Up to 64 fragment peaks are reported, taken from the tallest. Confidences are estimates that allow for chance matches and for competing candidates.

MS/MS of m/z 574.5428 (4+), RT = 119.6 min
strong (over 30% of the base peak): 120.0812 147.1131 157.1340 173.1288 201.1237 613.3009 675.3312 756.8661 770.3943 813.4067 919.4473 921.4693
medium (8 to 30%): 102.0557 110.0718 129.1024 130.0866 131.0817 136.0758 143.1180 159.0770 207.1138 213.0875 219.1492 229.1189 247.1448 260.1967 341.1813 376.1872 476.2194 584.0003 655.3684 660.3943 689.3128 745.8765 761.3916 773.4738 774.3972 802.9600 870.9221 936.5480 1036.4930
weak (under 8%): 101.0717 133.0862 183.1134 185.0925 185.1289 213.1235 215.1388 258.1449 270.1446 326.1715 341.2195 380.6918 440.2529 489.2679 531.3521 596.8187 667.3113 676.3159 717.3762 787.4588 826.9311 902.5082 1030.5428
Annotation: 101.0717 = Imm-Q, 102.0557 = Imm-E, 110.0718 = Imm-H, 129.1024 = y1-H2O, 130.0866 = y1-NH3, 131.0817 = internal SA-CO, 147.1131 = y1, 159.0770 = internal SA, 173.1288 = a2, 183.1134 = b2-H2O, 185.0925 = internal PD-CO, 201.1237 = b2, 213.0875 = internal PD, 229.1189 = internal DI, 258.1449 = internal SAV, 260.1967 = y2, 270.1446 = b3-H2O, 326.1715 = internal PDI, 341.1813 = b4-H2O, 440.2529 = b5-H2O, 613.3009 = y15 3+, 756.8661 = y12 2+, 813.4067 = y13 2+, 870.9221 = y14 2+, 919.4473 = y15 2+
Candidate: SLSAVPDIGQC[+57.0215]HQDELERLK, probability 0.99
Modifications: carbamidomethylation on C11
Monoisotopic mass: 2294.1325 Da
Explained intensity: 51%
Bond coverage: 7 of 19
Taxon: Homo sapiens
Observed mass: 2294.142 Da
Residues the ladder does not order: S1-L2, S3-V5, G9-R18

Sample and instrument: In terms of species, the sample is from Homo sapiens. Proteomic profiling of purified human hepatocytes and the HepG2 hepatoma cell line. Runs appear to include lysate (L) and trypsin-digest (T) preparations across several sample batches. Proteins were cut into peptides with trypsin. MS/MS fragmentation: HCD.